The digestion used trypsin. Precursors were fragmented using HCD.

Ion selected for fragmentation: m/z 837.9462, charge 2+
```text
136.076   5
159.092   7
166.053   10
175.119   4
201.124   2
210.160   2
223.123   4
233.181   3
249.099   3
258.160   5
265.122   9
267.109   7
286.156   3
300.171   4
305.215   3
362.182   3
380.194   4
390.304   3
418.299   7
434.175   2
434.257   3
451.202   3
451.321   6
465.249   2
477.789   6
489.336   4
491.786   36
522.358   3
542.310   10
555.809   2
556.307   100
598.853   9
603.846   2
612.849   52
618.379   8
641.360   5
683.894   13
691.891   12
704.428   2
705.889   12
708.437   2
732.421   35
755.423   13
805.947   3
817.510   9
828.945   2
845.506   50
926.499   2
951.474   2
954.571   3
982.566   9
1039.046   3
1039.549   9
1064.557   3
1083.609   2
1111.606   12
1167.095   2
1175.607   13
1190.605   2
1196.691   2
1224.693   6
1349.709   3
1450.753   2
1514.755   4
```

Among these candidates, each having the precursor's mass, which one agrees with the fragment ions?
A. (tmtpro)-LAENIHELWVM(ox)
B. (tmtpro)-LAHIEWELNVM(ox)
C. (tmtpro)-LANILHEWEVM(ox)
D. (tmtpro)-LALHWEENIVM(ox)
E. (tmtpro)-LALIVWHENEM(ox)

Option A. Tally of matched b and y ions: 16 for A, 6 for B, 7 for C, 6 for D and 4 for E.

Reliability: 0.99
Peak labels: 556.307 [b7++] | 612.849 [b8++] | 845.506 [b5+] | 491.786 [b6++] | 732.421 [b4+] | 755.423 [b10++] | 705.889 [b9++] | 1111.606 [b7+] | 166.053 [y1+] | 817.510 [a5+] | 982.566 [b6+] | 265.122 [y2+] | 618.379 [b3+] | 418.299 [b1+] | 159.092 [W immonium] | 267.109 [HE internal] | 1224.693 [b8+] | 258.160 [WV-CO internal] | 489.336 [b2+] | 300.171 [LW internal] | 380.194 [IHE internal] | 305.215 [cleaved tag] | 451.202 [y3+] | 286.156 [WV internal] | 249.099 [HE-H2O internal] | 954.571 [a6+] | 362.182 [IHE-H2O internal] | 390.304 [a1+] | 805.947 [p-CH4SO++] | 1083.609 [a7+] | 704.428 [a4+] | 1196.691 [a8+] | 201.124 [y2-CH4SO+] | 828.945 [p-H2O++] | 603.846 [b8-H2O++]